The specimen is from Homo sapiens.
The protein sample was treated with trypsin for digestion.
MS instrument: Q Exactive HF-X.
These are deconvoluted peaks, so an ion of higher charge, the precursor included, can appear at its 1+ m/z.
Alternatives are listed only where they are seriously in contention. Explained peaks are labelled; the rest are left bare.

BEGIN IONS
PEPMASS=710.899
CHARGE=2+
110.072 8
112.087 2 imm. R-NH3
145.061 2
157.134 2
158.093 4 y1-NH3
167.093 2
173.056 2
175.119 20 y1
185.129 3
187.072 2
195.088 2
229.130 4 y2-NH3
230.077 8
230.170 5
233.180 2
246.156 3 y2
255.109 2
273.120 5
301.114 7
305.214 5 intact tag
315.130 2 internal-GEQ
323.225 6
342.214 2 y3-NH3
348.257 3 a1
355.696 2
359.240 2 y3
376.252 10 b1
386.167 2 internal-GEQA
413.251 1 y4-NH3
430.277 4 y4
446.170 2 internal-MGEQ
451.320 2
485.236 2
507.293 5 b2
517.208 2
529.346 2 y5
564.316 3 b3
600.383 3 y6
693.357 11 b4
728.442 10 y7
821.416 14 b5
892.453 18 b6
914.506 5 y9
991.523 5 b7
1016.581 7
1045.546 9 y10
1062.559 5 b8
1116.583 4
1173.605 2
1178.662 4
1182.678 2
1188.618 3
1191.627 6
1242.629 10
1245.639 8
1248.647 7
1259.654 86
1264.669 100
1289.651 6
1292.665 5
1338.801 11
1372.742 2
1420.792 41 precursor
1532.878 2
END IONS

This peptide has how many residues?
Length: 11 residues.

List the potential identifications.
- (+304.21)-AMGEQAVALAR (very high, 99%)

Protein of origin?
Propionyl-CoA carboxylase alpha chain, mitochondrial (PCCA, P05165), residues 315 to 325.

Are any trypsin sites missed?
There are none.